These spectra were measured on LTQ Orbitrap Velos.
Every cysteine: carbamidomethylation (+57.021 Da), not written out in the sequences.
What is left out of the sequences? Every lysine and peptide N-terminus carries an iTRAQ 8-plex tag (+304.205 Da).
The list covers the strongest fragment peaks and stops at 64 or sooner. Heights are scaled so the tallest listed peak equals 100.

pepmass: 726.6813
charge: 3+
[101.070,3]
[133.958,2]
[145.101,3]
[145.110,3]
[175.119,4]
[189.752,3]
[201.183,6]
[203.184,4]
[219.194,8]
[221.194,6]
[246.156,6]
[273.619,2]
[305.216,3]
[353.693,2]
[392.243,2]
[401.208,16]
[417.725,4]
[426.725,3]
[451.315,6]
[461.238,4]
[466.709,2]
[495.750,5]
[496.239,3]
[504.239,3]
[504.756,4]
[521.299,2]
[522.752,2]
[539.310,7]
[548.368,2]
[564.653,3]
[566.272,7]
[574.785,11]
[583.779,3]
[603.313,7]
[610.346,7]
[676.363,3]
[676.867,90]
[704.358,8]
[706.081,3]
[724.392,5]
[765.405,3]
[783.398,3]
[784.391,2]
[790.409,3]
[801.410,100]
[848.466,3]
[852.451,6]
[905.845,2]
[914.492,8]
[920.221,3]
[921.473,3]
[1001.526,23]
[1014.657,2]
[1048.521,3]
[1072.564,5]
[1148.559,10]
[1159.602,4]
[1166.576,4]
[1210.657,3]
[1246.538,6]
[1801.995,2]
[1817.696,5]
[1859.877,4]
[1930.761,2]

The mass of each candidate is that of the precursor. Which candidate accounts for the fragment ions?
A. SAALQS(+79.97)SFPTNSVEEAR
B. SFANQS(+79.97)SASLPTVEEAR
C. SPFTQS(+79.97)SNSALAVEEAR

B fits best.

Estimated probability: 0.98
Peak annotations: y7 = 801.410, y9 = 1001.526, y7(2+) = 401.208, y8 = 914.492, y6 = 704.358, b3 = 610.346, b2 = 539.310, y5 = 603.313, y2 = 246.156, b5 = 852.451, b9-H2O = 1246.538, b4 = 724.392, y10 = 1072.564, b9-H3PO4 = 1166.576, y11 = 1159.602, y1 = 175.119, y4 = 504.239, intact tag = 305.216, b6-H3PO4 = 921.473, y7-H2O = 783.398, Q immonium = 101.070, b1 = 392.243, b2-H2O = 521.299, y7-NH3 = 784.391